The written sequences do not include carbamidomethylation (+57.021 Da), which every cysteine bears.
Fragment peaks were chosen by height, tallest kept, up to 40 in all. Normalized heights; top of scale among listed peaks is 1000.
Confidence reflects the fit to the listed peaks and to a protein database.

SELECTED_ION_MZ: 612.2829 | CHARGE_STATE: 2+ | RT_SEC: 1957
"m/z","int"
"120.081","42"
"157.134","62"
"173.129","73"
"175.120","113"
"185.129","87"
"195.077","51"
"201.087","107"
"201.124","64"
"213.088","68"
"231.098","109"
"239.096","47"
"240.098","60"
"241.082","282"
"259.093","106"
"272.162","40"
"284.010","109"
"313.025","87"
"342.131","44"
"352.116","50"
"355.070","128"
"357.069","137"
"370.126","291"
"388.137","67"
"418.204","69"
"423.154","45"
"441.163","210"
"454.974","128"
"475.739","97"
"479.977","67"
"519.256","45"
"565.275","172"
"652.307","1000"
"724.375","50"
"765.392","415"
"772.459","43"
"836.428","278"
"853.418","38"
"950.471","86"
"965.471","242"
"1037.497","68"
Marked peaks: 175.120 = y1, 418.204 = y3, 565.275 = y4, 652.307 = y5, 765.392 = y6, 836.428 = y7, 965.471 = y8, 259.093 = b2, 388.137 = b3, 241.082 = b2-H2O, 370.126 = b3-H2O, 441.163 = b4-H2O, 231.098 = a2, 157.134 = AI-CO internal, 173.129 = IS-CO internal, 185.129 = AI internal, 201.087 = EA internal, 201.124 = IS internal, 272.162 = AIS internal, 120.081 = immonium F
ID: EQ(+0.98)EAISFQDR (almost certain, 99%)
Mods: deamidation on Q2
Chemical formula: C51H78N14O21
Precursor mass error: +3.8 ppm
Share of listed intensity explained: 73%
Bonds covered: 7 of 9
Source protein: Coiled-coil domain-containing protein 91 (CCDC91, Q7Z6B0)
Organism: Homo sapiens
Order not shown by the fragments: E1-Q2, Q8-D9

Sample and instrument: The sample under study is from Homo sapiens. Protein digestion was performed with trypsin. Precursors were fragmented using HCD.